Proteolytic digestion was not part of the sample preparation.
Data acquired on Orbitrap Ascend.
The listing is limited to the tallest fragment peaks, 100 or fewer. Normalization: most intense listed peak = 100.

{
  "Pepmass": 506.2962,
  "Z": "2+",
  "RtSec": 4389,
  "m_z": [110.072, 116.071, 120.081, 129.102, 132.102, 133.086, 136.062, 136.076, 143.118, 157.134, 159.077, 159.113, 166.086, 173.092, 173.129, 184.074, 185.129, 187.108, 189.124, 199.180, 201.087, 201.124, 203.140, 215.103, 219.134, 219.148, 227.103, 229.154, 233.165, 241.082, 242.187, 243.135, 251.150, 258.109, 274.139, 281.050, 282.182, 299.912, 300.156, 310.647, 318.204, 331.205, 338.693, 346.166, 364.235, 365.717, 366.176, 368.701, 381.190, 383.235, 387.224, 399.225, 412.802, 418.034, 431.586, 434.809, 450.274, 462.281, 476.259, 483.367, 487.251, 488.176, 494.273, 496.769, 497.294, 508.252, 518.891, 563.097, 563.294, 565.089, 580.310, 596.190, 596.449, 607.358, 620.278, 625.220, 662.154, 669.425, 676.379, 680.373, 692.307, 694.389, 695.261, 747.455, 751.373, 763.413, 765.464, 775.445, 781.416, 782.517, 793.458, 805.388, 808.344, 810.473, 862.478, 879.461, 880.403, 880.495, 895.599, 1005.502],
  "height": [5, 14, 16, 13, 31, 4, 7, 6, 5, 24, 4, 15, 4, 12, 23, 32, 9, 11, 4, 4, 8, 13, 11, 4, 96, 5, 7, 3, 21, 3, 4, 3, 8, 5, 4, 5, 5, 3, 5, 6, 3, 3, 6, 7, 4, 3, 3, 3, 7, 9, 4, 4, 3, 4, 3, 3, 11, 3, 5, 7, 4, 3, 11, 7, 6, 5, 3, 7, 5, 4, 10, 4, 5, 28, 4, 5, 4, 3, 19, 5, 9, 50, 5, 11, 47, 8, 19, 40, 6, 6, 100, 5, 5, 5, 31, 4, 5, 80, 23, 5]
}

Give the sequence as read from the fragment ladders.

A precursor at m/z 506.2962 with charge 2+ means a neutral mass of 1010.578 Da.

y-ion series, C-terminus onward, starting at 19.018 (water plus a proton):
y1 132.102: +113.084 = L/I
y2 219.134: +87.032 = S
y3 318.204: +99.070 = V
Taking the last y ion from MH+ leaves 693.38 = an unresolved gap

The b series is read from the N-terminus and starts from a proton (1.007):
b ion 381.190: +380.183 = an unresolved gap
b ion 494.273: +113.083 = L/I
b ion 607.358: +113.085 = L/I
b ion 694.389: +87.031 = S
b ion 793.458: +99.069 = V
b ion 880.495: +87.037 = S
Gap from the last b ion to MH+ - H2O: 113.08 = L/I

Partial sequence: <gap 380.183>LLSVSL. L stands for leucine or isoleucine, which have the same mass.

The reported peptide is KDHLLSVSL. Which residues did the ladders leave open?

The gap of 380.183 is KDH, calculated 380.181.
Total: 1010.576 Da calculated, 1010.578 Da from the precursor.

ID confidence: 0.99
Peak identities: imm(H) = 110.07 | y1 = 132.10 | int SV-CO = 159.11 | int SV = 187.11 | y2-H2O = 201.12 | y2 = 219.13 | b2-NH3 = 227.10 | int HL = 251.15 | int SVS = 274.14 | y3 = 318.20 | b6-H2O++ = 338.69 | int HLL = 364.24 | int DHL = 366.18 | b3 = 381.19 | y4-H2O = 387.22 | b4-H2O = 476.26 | b4 = 494.27 | precursor-H2O++ = 497.29 | b5 = 607.36 | b6-H2O = 676.38 | b6 = 694.39 | a7 = 765.46 | b7-H2O = 775.45 | b7 = 793.46 | b8-H2O = 862.48 | b8 = 880.50